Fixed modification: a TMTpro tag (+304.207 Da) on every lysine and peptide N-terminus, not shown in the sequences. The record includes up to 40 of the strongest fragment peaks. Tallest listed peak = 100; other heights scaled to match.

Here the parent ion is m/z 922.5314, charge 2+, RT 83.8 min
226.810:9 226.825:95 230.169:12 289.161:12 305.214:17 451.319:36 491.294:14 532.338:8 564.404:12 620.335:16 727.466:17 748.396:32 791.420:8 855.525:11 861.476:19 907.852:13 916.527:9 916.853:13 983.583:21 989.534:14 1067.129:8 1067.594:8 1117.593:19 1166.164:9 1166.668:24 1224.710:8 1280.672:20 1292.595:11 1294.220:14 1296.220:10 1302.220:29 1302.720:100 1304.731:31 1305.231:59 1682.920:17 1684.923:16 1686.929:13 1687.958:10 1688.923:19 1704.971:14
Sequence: WEQIQQYLK
Confidence: very high, 99%
Molecular formula: C74[13C]14H136N16[15N]4O22
Calculated monoisotopic mass: 1843.0489 Da
Backbone bonds with an ion: 8 of 8
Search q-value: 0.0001
Protein match: Uncharacterized protein (Bd2223, Q6ML03)
Protein positions: 351-359
Species: Bdellovibrio bacteriovorus
Labelled peaks: cleaved tag (305.214), y1 (451.319), b1 (491.294), y2 (564.404), b2 (620.335), y3 (727.466), b3 (748.396), y4 (855.525), b4 (861.476), y5 (983.583), b5 (989.534), b6 (1117.593)

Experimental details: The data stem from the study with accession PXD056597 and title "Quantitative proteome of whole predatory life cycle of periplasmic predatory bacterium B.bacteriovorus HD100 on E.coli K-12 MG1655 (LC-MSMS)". The biological material was derived from Bdellovibrio bacteriovorus HD100. Sample conditions: strain: HD100 and K-12 MG1655; material: cell pellet; genotype: wild type; medium: Ca/HEPES buffer. Peptides were produced with trypsin as the protease. MS used: Orbitrap Fusion Lumos.